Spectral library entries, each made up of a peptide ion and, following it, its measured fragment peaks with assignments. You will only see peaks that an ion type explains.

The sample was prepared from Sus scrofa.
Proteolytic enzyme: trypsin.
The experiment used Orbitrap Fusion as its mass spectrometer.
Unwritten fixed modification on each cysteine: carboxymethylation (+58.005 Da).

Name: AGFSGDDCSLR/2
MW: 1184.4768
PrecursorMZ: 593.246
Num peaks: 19
120.0805 84 immonium F
175.1187 10 y1
207.1129 8 internal FS-CO
235.1073 11 internal FS
276.1344 9 b3
363.1675 7 b4
375.2339 6 y3
455.6813 9 y8 2+
520.2118 11 y9-H2O 2+
529.2153 10 y9 2+
536.2491 13 y4
548.7160 7 y10-H2O 2+
584.2396 6 p-H2O 2+
651.2774 18 y5
766.3036 15 y6
823.3251 79 y7
892.3523 7 y8-H2O
910.3560 100 y8
1057.4324 7 y9
Confidence in the match: 0.99

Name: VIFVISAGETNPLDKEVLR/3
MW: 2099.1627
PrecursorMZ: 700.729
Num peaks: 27
173.1299 22 internal IS-CO
175.1206 24 y1
185.1668 100 a2
201.1257 19 internal IS
213.1621 66 b2
219.1515 37 internal FV-CO
247.1470 37 internal FV
360.2332 62 b3
387.2768 13 y3
459.3030 18 b4
485.2956 15 y8 2+
592.8430 13 y10 2+
644.4185 43 y5
685.8787 41 y12 2+
721.3936 33 y13 2+
756.4073 11 y14-NH3 2+
759.4447 16 y6
764.9134 96 y14 2+
821.4554 100 y15 2+
870.9879 35 y16 2+
944.5255 70 y17 2+
969.5861 89 y8
1083.6276 29 y9
1184.6766 38 y10
1370.7393 32 y12
1441.7797 13 y13
1528.8165 24 y14
Confidence in the match: 0.99

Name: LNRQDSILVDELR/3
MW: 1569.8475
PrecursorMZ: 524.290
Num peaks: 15
175.1187 13 y1
201.1231 6 internal SI
288.2030 19 y2
357.6820 7 b6 2+
417.2458 18 y3
532.2736 73 y4
627.3231 13 b5
631.3422 100 y5
696.3435 19 b6-H2O
714.3551 56 b6
729.3888 6 y12 2+
744.4258 74 y6
799.4415 19 a7
827.4380 78 b7
940.5222 21 b8
Confidence in the match: 0.99

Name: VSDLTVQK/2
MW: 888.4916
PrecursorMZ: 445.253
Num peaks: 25
129.1037 77 y1-H2O
130.0878 34 y1-NH3
147.1145 53 y1
159.1146 83 a2
173.1303 30 internal TV-CO
187.1098 59 b2
197.1308 21 internal LT-H2O
201.1257 36 internal TV
215.1417 19 internal LT
228.1368 20 internal VQ
257.1638 51 y2-H2O
258.1480 88 y2-NH3
275.1746 67 y2
284.1273 22 b3-H2O
302.1384 17 b3
312.1595 35 internal DLT-H2O
316.1542 17 internal SDL
330.1710 28 internal DLT
374.2440 41 y3
417.2026 34 internal SDLT
475.2929 41 y4
498.2616 40 b5-H2O
588.3786 39 y5
703.4066 50 y6
790.4382 100 y7
Confidence in the match: 0.99